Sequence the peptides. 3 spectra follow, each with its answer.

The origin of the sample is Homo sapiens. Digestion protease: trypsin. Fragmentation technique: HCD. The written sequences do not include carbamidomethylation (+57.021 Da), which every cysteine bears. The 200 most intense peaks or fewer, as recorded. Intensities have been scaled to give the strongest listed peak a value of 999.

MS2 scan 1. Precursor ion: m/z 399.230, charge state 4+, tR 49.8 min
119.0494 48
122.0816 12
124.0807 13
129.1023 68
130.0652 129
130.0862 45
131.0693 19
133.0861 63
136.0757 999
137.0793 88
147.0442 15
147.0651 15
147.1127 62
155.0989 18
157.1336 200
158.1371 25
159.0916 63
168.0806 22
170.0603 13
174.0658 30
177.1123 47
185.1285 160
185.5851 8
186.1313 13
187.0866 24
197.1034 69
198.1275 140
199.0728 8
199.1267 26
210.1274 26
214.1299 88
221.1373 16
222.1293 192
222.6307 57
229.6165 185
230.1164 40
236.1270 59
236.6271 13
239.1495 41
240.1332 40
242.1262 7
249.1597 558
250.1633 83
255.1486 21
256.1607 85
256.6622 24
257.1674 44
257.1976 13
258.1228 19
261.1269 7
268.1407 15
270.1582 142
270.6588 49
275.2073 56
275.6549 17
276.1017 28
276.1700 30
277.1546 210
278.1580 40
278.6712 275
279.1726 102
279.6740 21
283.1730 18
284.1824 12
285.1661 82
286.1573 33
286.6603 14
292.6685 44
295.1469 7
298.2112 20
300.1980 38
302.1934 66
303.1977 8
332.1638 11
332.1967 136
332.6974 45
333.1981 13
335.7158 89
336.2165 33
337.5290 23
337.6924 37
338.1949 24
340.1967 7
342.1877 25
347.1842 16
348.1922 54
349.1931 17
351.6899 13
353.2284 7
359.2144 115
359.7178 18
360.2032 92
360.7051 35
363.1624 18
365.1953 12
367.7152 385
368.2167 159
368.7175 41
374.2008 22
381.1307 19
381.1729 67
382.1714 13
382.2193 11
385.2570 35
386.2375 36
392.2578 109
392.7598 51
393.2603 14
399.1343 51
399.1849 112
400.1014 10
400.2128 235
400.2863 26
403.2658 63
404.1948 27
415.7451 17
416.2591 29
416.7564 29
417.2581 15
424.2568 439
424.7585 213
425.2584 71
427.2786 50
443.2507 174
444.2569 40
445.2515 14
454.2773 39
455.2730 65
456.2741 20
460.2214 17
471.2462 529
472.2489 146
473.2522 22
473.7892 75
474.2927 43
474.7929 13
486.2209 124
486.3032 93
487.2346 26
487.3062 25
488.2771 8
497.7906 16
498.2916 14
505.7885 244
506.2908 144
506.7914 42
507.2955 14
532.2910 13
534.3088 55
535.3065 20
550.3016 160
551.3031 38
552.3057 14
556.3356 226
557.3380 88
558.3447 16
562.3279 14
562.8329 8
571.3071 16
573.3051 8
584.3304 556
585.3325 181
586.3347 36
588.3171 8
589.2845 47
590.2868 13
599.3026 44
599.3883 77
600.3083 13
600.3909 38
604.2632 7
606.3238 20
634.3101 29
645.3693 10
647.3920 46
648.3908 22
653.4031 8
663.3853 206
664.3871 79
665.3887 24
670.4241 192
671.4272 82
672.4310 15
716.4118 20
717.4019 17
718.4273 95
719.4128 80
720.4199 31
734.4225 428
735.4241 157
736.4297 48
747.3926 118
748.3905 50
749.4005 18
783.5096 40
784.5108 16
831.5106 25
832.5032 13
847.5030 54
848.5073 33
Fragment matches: 147.1127 is y1+ | 275.2073 is y2+ | 403.2658 is y3+ | 550.3016 is y4+ | 275.6549 is y4++ | 663.3853 is y5+ | 332.1967 is y5++ | 734.4225 is y6+ | 367.7152 is y6++ | 847.5030 is y7+ | 424.2568 is y7++ | 283.1730 is y7+++ | 505.7885 is y8++ | 337.5290 is y8+++ | 562.3279 is y9++ | 214.1299 is b2+ | 285.1661 is b3+ | 471.2462 is b4+ | 236.1270 is b4++ | 584.3304 is b5+ | 292.6685 is b5++ | 747.3926 is b6+ | 374.2008 is b6++ | 129.1023 is y1-H2O+ | 130.0862 is y1-NH3+ | 257.1976 is y2-H2O+ | 385.2570 is y3-H2O+ | 386.2375 is y3-NH3+ | 486.3032 is y4-CH4SO+ | 532.2910 is y4-H2O+ | 599.3883 is y5-CH4SO+ | 300.1980 is y5-CH4SO++ | 670.4241 is y6-CH4SO+ | 717.4019 is y6-NH3+ | 335.7158 is y6-CH4SO++ | 783.5096 is y7-CH4SO+ | 392.2578 is y7-CH4SO++ | 415.7451 is y7-NH3++ | 473.7892 is y8-CH4SO++ | 197.1034 is b2-NH3+ | 268.1407 is b3-NH3+ | 365.1953 is b6-H2O++ | 443.2507 is a4+ | 556.3356 is a5+ | 157.1336 is int(LA-CO) | 185.1285 is int(LA) | 249.1597 is int(LY-CO) | 258.1228 is int(AW) | 261.1269 is int(LM(+15.99)) | 276.1017 is int(M(+15.99)Q) | 277.1546 is int(LY) | 298.2112 is int(LAL) | 332.1638 is int(ALM(+15.99)) | 348.1922 is int(YLA) | 404.1948 is int(M(+15.99)QK) | 460.2214 is int(ALM(+15.99)Q) | 136.0757 is immonium Y | 159.0916 is immonium W | 137.0793 is immonium Y isotope | 158.1371 is int(LA-CO) isotope | 186.1313 is int(LA) isotope | 236.6271 is b4++ isotope | 250.1633 is int(LY-CO) isotope | 278.1580 is int(LY) isotope | 332.6974 is y5++ isotope | 333.1981 is y5++ 2nd isotope | 336.2165 is y6-CH4SO++ isotope | 349.1931 is int(YLA) isotope | 368.2167 is y6++ isotope | 368.7175 is y6++ 2nd isotope | 392.7598 is y7-CH4SO++ isotope | 393.2603 is y7-CH4SO++ 2nd isotope | 424.7585 is y7++ isotope | 425.2584 is y7++ 2nd isotope | 444.2569 is a4+ isotope | 472.2489 is b4+ isotope | 473.2522 is b4+ 2nd isotope | 474.2927 is y8-CH4SO++ isotope | 474.7929 is y8-CH4SO++ 2nd isotope | 487.3062 is y4-CH4SO+ isotope | 506.2908 is y8++ isotope | 506.7914 is y8++ 2nd isotope | 507.2955 is y8++ 3rd isotope | 551.3031 is y4+ isotope | 552.3057 is y4+ 2nd isotope | 557.3380 is a5+ isotope | 558.3447 is a5+ 2nd isotope | 562.8329 is y9++ isotope | 585.3325 is b5+ isotope | 586.3347 is b5+ 2nd isotope | 600.3909 is y5-CH4SO+ isotope | 664.3871 is y5+ isotope | 665.3887 is y5+ 2nd isotope | 671.4272 is y6-CH4SO+ isotope | 672.4310 is y6-CH4SO+ 2nd isotope | 735.4241 is y6+ isotope | 736.4297 is y6+ 2nd isotope | 748.3905 is b6+ isotope | 749.4005 is b6+ 2nd isotope | 784.5108 is y7-CH4SO+ isotope | 848.5073 is y7+ isotope
Interpretation: GRAWLYLALM(+15.99)QKK [high]
PTMs: oxidation on M10; Elemental formula: C74H120N20O17S; Theoretical neutral mass: 1592.8861 Da; Share of listed intensity explained: 70%

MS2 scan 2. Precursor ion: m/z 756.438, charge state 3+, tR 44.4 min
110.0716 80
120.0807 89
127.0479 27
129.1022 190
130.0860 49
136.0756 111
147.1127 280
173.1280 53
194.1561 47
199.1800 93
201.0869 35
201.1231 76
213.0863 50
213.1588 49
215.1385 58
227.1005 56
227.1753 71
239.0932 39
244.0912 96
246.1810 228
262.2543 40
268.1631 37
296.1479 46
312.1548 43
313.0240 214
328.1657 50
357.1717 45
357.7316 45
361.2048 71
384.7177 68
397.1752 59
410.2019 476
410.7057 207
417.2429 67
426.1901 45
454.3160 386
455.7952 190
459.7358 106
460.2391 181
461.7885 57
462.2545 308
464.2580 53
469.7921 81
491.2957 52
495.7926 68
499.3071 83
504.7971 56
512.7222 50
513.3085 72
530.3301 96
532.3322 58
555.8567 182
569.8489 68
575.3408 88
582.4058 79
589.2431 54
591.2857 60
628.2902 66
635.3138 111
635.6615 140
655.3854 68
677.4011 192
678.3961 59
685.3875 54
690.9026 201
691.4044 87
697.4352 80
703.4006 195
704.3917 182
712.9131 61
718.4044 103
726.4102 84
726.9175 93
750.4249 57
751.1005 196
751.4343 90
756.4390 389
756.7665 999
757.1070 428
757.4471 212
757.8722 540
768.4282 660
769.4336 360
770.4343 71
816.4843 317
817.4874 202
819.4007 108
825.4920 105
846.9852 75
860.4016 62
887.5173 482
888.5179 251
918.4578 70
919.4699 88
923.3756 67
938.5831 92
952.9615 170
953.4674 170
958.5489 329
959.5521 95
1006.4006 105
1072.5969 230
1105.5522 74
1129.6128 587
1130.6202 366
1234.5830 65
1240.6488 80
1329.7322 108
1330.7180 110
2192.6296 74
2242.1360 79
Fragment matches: 147.1127 is y1+ | 246.1810 is y2+ | 361.2048 is y3+ | 462.2545 is y4+ | 575.3408 is y5+ | 703.4006 is y6+ | 816.4843 is y7+ | 887.5173 is y8+ | 958.5489 is y9+ | 1072.5969 is y10+ | 1129.6128 is y11+ | 1329.7322 is y13+ | 454.3160 is b4+ | 582.4058 is b5+ | 697.4352 is b6+ | 825.4920 is b7+ | 938.5831 is b8+ | 469.7921 is b8++ | 513.3085 is b9++ | 569.8489 is b10++ | 655.3854 is b12++ | 690.9026 is b13++ | 726.4102 is b14++ | 846.9852 is b16++ | 129.1022 is y1-H2O+ | 130.0860 is y1-NH3+ | 685.3875 is y6-H2O+ | 712.9131 is y14-H2O++ | 504.7971 is b9-NH3++ | 750.4249 is p-H2O+++ | 756.4390 is p+++ | 173.1280 is int(LS-CO) | 199.1800 is int(LL-CO) | 201.1231 is int(LS) | 215.1385 is int(IT) | 227.1753 is int(LL) | 244.0912 is int(DQ) | 691.4044 is b13++ isotope | 726.9175 is b14++ isotope | 756.7665 is p+++ isotope | 757.1070 is p+++ 2nd isotope | 757.4471 is p+++ 3rd isotope | 817.4874 is y7+ isotope | 888.5179 is y8+ isotope | 959.5521 is y9+ isotope | 1130.6202 is y11+ isotope
Interpretation: ARLLKDQLSLGNAALQITDVK [high]
PTMs: none; Elemental formula: C99H175N29O31; Theoretical neutral mass: 2266.3009 Da; Share of listed intensity explained: 54%

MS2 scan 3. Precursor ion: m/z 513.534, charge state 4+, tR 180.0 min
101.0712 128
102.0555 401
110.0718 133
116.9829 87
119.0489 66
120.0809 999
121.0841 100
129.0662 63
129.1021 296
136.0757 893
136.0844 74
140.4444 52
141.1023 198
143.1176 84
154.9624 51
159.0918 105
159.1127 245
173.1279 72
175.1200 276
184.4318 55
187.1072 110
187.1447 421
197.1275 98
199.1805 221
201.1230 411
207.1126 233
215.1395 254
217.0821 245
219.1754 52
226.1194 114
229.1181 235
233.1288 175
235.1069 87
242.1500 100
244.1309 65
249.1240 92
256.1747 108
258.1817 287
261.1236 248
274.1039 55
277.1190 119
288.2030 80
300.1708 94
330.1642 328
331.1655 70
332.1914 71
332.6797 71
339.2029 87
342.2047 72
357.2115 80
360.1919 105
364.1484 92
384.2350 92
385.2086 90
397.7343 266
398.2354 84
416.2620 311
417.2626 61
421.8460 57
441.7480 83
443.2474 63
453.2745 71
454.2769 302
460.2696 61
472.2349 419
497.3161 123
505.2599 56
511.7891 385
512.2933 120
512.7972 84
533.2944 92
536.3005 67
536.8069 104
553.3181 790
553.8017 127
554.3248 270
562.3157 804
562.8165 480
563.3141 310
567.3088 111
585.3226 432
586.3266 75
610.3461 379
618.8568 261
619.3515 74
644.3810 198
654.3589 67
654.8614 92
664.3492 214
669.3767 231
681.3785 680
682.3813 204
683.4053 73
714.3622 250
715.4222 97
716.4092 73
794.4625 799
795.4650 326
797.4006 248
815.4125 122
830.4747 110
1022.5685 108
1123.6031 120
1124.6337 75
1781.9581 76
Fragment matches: 175.1200 is y1+ | 288.2030 is y2+ | 416.2620 is y3+ | 553.3181 is y4+ | 681.3785 is y5+ | 794.4625 is y6+ | 397.7343 is y6++ | 454.2769 is y7++ | 1022.5685 is y8+ | 511.7891 is y8++ | 1123.6031 is y9+ | 562.3157 is y9++ | 618.8568 is y10++ | 669.3767 is y11++ | 244.1309 is b2+ | 357.2115 is b3+ | 472.2349 is b4+ | 585.3226 is b5+ | 714.3622 is b6+ | 815.4125 is b7+ | 536.3005 is y4-NH3+ | 664.3492 is y5-NH3+ | 332.6797 is y5-NH3++ | 553.8017 is y9-NH3++ | 610.3461 is y10-NH3++ | 226.1194 is b2-H2O+ | 339.2029 is b3-H2O+ | 567.3088 is b5-H2O+ | 797.4006 is b7-H2O+ | 187.1447 is int(TL-CO) | 197.1275 is int(TL-H2O) | 201.1230 is int(LD-CO) | 215.1395 is int(TL) | 217.0821 is int(TD) | 229.1181 is int(LD) | 242.1500 is int(LQ) | 330.1642 is int(LTD) | 443.2474 is int(LTDI) | 101.0712 is immonium Q | 102.0555 is immonium E | 110.0718 is immonium H | 331.1655 is int(LTD) isotope | 398.2354 is y6++ isotope | 417.2626 is y3+ isotope | 512.2933 is y8++ isotope | 512.7972 is y8++ 2nd isotope | 554.3248 is y4+ isotope | 562.8165 is y9++ isotope | 563.3141 is y9++ 2nd isotope | 586.3266 is b5+ isotope | 682.3813 is y5+ isotope | 795.4650 is y6+ isotope
Interpretation: N(+0.98)KLDLETLTDILQHQIR [high]
PTMs: deamidation on N1; Elemental formula: C89H151N25O30; Theoretical neutral mass: 2050.1059 Da; Share of listed intensity explained: 64%